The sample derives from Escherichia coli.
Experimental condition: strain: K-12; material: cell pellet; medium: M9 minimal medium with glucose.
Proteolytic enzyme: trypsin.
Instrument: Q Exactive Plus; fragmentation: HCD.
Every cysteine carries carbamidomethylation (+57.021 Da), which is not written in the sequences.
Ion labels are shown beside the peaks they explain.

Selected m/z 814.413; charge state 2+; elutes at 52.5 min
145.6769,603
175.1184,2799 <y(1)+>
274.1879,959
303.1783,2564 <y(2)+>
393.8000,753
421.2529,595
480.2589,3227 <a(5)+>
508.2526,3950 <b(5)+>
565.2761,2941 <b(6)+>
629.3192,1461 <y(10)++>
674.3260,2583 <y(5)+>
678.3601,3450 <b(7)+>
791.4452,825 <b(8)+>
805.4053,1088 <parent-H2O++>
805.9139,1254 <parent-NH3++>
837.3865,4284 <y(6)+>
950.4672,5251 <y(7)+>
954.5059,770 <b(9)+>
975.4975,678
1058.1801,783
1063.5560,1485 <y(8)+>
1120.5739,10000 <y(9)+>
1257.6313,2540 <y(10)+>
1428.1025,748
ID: AGIEHGLLYNQEQR 99%
Mods: none
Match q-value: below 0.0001
From protein: Histidine--tRNA ligase (hisS, P60908)
Residues: 91-104
Measured neutral mass: 1626.811 Da